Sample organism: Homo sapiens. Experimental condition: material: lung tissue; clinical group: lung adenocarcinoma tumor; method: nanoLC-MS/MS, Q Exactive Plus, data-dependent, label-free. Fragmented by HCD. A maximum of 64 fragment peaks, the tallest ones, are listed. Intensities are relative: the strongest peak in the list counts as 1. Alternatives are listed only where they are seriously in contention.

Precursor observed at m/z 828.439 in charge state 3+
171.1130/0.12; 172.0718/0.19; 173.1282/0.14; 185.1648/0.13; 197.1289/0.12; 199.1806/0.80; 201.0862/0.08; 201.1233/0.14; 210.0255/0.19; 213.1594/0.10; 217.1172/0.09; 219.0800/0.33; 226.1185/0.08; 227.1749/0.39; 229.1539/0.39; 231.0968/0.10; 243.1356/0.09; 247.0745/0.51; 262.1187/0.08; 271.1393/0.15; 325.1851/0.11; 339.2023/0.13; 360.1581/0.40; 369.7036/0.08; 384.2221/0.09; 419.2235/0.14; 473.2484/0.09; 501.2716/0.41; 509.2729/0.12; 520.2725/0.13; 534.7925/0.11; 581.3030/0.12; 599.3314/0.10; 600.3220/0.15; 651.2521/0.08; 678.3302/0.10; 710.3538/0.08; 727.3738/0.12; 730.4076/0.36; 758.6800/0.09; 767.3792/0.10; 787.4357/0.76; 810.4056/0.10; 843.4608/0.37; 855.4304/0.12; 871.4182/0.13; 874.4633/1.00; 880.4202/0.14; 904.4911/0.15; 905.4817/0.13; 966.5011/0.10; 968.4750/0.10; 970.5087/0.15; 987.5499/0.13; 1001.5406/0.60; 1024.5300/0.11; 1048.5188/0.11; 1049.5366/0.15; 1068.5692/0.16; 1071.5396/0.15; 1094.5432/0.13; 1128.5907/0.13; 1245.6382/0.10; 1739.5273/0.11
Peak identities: y4 = 419.2235; y5 = 520.2725; y7 = 730.4076; y8 = 787.4357; y9 = 874.4633; y10 = 987.5499; y12 = 1245.6382; b2 = 247.0745; b3 = 360.1581; b4 = 473.2484; b7 = 843.4608; b9 = 1068.5692; b9++ = 534.7925; y10-NH3 = 970.5087; b19-NH3++ = 1024.5300; a2 = 219.0800; internal PQV = 325.1851; internal LPQ = 339.2023
Sequence: DMLLEKLPQVAEEISGPLTSANK
Probability: 99%
Alternatives: nothing close
Formula: C108H183N27O37S
Matched intensity: 41%
Backbone bonds with an ion: 12 of 22